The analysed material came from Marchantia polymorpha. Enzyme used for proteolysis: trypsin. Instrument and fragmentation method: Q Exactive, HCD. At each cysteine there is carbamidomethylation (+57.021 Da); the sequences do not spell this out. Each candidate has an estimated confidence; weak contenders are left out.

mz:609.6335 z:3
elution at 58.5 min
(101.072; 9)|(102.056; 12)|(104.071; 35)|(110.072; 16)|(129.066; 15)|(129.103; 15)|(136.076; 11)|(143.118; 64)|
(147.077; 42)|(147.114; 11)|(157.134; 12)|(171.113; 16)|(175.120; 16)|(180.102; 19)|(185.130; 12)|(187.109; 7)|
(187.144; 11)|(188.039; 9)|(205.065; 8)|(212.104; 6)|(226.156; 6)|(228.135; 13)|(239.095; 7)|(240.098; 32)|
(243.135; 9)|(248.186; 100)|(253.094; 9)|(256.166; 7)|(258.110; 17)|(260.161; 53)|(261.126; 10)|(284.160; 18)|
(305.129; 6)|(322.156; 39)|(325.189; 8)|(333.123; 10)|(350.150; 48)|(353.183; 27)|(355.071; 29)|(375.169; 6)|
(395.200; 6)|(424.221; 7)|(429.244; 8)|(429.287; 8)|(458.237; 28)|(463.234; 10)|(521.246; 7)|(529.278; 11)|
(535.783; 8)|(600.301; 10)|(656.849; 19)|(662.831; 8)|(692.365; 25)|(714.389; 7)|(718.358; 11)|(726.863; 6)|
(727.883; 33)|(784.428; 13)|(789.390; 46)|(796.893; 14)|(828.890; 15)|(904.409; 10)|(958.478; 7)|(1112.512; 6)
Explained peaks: 175.120 y(1), 458.237 y(4), 529.278 y(5), 789.390 y(7), 395.200 y(7)++, 904.409 y(8), 521.246 y(9)++, 1112.512 y(10), 662.831 y(12)++, 726.863 y(13)++, 828.890 y(15)++, 171.113 b(2), 228.135 b(3), 375.169 b(4), 718.358 y(13)-NH3++, 796.893 y(15)-CH4SO++, 143.118 a(2), 333.123 internal-GM[Oxidation]Q, 101.072 immonium Q, 110.072 immonium H, 136.076 immonium Y
Hits:
#1 GLGM[Oxidation]QVIAHDPYAPADR - 0.99
Elemental formula: C79H123N23O25S
Calculated monoisotopic mass: 1825.8781 Da
Intensity explained: 29%
Backbone bonds with an ion: 11 of 16
Observed mass: 1825.879 Da